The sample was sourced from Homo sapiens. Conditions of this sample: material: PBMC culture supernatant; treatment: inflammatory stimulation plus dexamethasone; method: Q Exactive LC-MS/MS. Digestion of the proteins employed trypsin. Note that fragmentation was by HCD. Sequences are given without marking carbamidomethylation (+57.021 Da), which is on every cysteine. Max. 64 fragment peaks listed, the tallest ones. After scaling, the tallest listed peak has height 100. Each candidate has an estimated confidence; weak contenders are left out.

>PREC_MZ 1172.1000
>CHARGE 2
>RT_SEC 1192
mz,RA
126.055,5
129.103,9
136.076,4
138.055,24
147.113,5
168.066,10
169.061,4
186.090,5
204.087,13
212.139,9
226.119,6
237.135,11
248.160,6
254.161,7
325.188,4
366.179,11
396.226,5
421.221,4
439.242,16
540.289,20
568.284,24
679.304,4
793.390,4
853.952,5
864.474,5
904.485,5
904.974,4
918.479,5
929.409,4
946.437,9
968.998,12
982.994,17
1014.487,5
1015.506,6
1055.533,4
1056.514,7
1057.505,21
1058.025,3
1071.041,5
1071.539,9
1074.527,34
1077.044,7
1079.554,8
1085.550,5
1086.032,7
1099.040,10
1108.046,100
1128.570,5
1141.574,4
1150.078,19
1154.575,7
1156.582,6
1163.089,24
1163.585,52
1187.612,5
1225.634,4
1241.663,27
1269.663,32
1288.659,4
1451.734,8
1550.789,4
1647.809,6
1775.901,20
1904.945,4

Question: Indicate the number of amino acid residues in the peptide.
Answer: Number of residues: 20.

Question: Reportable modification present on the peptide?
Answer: No, there is none to report.

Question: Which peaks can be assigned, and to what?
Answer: y(1) +K at 147.113, y(2) +T at 248.160, y(9) at 1074.527, y(10) +L at 1187.612, y(11) +T at 1288.659, y(12) +Y at 1451.734, y(15) +PQV at 1775.901, y(16) +E at 1904.945, y(18) 2+ +PR at 1079.554, b(2) +GQ at 186.090, b(4) +PR at 439.242, b(5) +E at 568.284, b(7) +PQ at 793.390, b(9) +VY at 1055.533, b(10) +T at 1156.582, b(11) +L at 1269.663, b(14) +PPS at 1550.789, b(15) 2+ +R at 853.952, b(16) 2+ +E at 918.479, b(17) 2+ +E at 982.994, b(19) 2+ +MT at 1099.040, y(1)-H2O at 129.103, y(9)-H2O at 1056.514, y(9)-NH3 at 1057.505, y(18)-NH3 2+ at 1071.041, b(2)-NH3 at 169.061, a(5) at 540.289, a(11) at 1241.663, precursor-H2O 2+ at 1163.089, precursor-NH3 2+ at 1163.585, internal QP at 226.119, internal PR at 254.161, internal PQV at 325.188, Y immonium at 136.076, y(18)-NH3 2+ M+1 at 1071.539

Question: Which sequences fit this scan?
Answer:
  GQPREPQVYTLPPSREEMTK 0.90

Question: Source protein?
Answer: Immunoglobulin heavy constant gamma 2 (IGHG2, P01859), residues 220 to 239; the same sequence is also encoded elsewhere (other genes: 1).

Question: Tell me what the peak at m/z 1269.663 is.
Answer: The ion at m/z 1269.663 is b(11), corresponding to the first 11 residues (GQPREPQVYTL), charge 1+.

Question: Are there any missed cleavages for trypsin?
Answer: It contains 2, located after R4 and R15.